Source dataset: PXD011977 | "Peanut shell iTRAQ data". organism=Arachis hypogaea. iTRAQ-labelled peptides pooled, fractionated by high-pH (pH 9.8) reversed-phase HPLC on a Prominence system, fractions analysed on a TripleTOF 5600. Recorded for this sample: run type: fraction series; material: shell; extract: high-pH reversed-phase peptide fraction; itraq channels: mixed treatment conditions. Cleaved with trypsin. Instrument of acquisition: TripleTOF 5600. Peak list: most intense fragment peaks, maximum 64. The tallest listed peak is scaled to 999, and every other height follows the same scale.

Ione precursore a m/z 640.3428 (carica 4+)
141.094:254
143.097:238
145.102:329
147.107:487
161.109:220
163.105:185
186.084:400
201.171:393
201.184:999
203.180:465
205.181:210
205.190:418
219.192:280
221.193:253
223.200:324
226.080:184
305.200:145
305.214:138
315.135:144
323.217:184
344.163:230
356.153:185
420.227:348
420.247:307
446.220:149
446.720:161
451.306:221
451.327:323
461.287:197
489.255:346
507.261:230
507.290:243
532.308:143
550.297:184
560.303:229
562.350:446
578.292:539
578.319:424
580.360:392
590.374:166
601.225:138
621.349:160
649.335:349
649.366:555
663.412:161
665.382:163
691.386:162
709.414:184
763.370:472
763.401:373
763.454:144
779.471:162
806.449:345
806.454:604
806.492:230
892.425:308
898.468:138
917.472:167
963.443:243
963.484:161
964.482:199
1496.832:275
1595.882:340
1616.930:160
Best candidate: (+304.21)-DSAANEAVEK(+304.21)EPEEK(+304.21)
Estimated confidence: 99%
Other contenders: none close
Modified residues: an iTRAQ 8-plex tag on the N-terminus, an iTRAQ 8-plex tag on K10 and an iTRAQ 8-plex tag on K15; Formula: C88[13C]21H180N27[15N]3O39; Calculated monoisotopic mass: 2557.3640 Da; Error: -8.5 ppm; Matched intensity: 31%; Backbone bonds with an ion: 11 of 14; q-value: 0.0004; From protein: Hyaluronan/mRNA-binding protein domain-containing protein (Ahy_A09g045974, A0A445BNJ1); Position in protein: 223-237; Measured neutral mass: 2557.342 Da; Order taken from the database: S2-A3, E9-E11
Ion assignments: 451.327 (y1), 580.360 (y2), 709.414 (y3), 806.454 (y4), 1496.832 (y7), 1595.882 (y8), 420.247 (b1), 578.319 (b3), 649.335 (b4), 763.401 (b5), 892.425 (b6), 963.484 (b7), 562.350 (y2-H2O), 691.386 (y3-H2O), 917.472 (y5-H2O), 489.255 (b2-H2O), 560.303 (b3-H2O), 305.214 (tag ion)